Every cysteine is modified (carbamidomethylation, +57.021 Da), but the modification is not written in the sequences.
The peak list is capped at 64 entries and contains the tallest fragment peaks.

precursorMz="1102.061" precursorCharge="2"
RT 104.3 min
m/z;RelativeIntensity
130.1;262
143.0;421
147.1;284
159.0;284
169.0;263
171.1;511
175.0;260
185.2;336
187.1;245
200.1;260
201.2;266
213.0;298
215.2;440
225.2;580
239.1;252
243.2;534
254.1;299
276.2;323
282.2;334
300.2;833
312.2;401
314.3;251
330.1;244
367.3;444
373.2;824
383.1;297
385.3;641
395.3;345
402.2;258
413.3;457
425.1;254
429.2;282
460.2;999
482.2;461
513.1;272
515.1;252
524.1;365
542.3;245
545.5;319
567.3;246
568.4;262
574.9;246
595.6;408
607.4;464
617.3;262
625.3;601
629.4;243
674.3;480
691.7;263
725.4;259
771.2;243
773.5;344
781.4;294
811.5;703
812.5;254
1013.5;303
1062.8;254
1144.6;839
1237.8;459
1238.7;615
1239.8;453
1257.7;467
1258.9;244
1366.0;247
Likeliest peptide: ELGLETVGFLMMAHTISPEK
ID confidence: 0.99
Modifications: none
Formula: C98H159N23O30S2
Monoisotopic mass: 2202.1065 Da
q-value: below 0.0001
From protein: 4-hydroxy-2-oxovalerate aldolase 2 (bphI-2, A0R4S6)
Residues: 134-153
Precursor neutral mass: 2202.107 Da
Stretches of unproven order: E1-L2, T6-F9, M12-A13, T15-I16
Marked peaks: 130.1 [y1-NH3] | 147.1 [y1] | 215.2 [a2] | 225.2 [b2-H2O] | 243.2 [b2] | 276.2 [y2] | 282.2 [b3-H2O] | 300.2 [b3] | 373.2 [y3] | 385.3 [a4] | 395.3 [b4-H2O] | 413.3 [b4] | 460.2 [y4] | 542.3 [b5] | 625.3 [b6-H2O] | 629.4 [y11 2+] | 674.3 [y6] | 725.4 [b7-NH3] | 781.4 [b8-H2O] | 811.5 [y7] | 812.5 [y7 M+1] | 1013.5 [y9] | 1144.6 [y10] | 1257.7 [y11]

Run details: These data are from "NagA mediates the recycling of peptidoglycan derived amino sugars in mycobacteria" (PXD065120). The sample comes from Mycolicibacterium smegmatis. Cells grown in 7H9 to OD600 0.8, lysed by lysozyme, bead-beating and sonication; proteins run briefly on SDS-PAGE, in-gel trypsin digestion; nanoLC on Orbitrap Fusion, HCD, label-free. Experimental condition: material: whole cells; medium: Middlebrook 7H9; time: mid-exponential phase (OD600 0.8); genotype: wild type. Protein cleavage by trypsin. These spectra were measured on Orbitrap Fusion. The fragment scans are low resolution (about ±0.5 m/z).